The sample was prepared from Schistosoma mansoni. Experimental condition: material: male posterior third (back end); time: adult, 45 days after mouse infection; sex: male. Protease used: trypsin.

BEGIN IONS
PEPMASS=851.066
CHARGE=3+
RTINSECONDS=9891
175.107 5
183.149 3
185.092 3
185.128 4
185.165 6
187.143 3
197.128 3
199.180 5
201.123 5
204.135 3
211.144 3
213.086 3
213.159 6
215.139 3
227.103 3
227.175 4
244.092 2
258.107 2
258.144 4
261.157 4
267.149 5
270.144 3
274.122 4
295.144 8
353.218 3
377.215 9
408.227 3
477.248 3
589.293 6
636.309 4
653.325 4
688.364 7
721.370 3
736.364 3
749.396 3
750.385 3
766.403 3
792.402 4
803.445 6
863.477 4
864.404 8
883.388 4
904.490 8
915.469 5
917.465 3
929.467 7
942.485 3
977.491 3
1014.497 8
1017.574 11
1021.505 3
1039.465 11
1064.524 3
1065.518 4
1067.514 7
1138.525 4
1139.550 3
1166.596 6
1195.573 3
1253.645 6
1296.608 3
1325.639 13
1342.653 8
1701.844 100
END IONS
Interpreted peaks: {"y5": 653.325, "y6": 766.403, "y7": 929.467, "y9": 1195.573, "y10": 1342.653, "b2": 185.128, "y5-NH3": 636.309, "y6-NH3": 749.396, "y9-H2O 2+": 589.293, "y10-NH3": 1325.639}
Suggested sequence: ALITEM[Oxidation]QDQYFEHYLSEVYR
Chance of being right: 0.90
Other contenders: none
Formula: C115H167N27O37S
Monoisotopic mass: 2550.1737 Da
Share of listed intensity explained: 14%
Bonds covered: 6 of 19
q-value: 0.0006
Measured neutral mass: 2550.176 Da